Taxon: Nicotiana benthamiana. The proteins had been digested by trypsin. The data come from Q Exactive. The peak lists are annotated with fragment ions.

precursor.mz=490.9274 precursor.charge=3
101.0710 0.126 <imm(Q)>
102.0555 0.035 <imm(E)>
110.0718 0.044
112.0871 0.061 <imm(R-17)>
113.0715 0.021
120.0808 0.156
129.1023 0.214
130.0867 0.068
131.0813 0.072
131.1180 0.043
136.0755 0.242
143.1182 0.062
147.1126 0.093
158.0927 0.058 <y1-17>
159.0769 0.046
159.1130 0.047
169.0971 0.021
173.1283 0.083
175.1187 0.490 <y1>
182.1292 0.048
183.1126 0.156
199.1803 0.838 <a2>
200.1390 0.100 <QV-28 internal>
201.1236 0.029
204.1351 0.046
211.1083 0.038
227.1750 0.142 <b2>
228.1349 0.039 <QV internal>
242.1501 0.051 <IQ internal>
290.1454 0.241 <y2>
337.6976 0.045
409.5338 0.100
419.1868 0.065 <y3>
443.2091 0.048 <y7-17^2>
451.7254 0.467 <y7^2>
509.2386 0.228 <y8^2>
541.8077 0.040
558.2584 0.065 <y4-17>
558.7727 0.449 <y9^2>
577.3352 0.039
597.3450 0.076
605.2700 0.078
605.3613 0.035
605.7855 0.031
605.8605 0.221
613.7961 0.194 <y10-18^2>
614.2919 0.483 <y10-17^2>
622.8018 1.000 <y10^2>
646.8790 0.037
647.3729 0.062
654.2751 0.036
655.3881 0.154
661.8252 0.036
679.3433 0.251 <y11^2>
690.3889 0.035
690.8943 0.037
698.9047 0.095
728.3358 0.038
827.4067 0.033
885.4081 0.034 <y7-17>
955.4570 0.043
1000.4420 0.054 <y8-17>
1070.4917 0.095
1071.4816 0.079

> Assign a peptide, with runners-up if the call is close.
1) IIQVDNNVREDR [firm]